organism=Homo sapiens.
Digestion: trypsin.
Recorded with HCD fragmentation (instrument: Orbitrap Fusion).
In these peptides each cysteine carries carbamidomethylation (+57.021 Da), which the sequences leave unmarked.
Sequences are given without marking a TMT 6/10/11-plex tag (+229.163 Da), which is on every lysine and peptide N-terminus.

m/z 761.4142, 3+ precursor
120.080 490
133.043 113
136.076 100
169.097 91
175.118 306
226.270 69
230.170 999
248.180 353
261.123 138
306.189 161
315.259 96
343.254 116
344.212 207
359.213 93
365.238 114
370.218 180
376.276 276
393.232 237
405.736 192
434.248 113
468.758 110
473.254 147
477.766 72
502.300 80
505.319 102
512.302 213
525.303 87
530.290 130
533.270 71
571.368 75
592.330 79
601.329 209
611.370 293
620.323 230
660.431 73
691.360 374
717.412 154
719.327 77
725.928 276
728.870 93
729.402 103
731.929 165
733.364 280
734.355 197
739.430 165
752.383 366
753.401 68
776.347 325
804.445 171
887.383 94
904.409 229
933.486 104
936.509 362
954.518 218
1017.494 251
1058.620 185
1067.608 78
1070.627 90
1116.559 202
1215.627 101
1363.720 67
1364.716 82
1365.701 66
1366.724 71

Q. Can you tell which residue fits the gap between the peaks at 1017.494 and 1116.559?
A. The step is 99.065; valine (V) has residue mass 99.068 and matches it.

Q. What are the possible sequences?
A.
* NPAVQAGSIVVLQGGEETQR (confident)

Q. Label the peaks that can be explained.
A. 175.118 is y1, 533.270 is y4, 719.327 is y6, 776.347 is y7, 904.409 is y8, 1017.494 is y9, 1116.559 is y10, 1215.627 is y11, 344.212 is b1, 512.302 is b3, 611.370 is b4, 739.430 is b5, 954.518 is b8, 1067.608 is b9, 887.383 is y8-NH3, 936.509 is b8-H2O, 230.170 is tag ion

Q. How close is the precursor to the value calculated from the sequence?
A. m/z (calc) = 761.4149; error = -0.9 ppm.

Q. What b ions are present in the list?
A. b1, b3, b4, b5, b8 and b9.

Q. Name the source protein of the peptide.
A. Xaa-Pro dipeptidase (PEPD, P12955), residues 37 to 56.